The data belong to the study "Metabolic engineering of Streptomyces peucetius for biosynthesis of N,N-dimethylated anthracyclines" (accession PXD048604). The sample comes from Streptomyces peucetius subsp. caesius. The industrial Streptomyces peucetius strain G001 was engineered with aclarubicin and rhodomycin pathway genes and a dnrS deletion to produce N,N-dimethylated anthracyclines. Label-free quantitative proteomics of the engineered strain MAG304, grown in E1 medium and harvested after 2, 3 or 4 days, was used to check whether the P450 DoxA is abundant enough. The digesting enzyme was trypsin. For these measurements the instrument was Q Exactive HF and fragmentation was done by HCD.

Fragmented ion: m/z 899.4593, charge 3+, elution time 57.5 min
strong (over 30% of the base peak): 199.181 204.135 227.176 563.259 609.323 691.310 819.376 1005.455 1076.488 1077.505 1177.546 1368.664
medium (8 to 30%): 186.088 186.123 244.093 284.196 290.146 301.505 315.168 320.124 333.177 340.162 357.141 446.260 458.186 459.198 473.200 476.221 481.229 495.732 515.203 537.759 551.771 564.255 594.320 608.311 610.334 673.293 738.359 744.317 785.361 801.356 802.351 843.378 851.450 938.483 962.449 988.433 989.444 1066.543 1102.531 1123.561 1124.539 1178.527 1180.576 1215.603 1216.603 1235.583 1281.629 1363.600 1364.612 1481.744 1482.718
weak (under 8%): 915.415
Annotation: y2 204.135, y3 333.177, y4 446.260, y5 609.323, y6 738.359, y7 851.450, y8 938.483, y10 1066.543, y11 1123.561, y12 1180.576, y13 1281.629, y14 1368.664, y15 1481.744, b2 227.176, b3 284.196, b11 1215.603, b11^2+ 608.311, y2-H2O 186.123, y3-H2O 315.168, y22-H2O^2+ 1124.539, a2 199.181, int(GGA) 186.088, int(GFD) 320.124, b11 M+1 1216.603
Candidate sequences:
1) ILGFDEKAFGHISTGGGASLEYLEGK [0.99]
Formula: C122H186N30O39; Calculated mass: 2695.3493 Da; Share of listed intensity explained: 42%; Backbone bonds with an ion: 15 of 25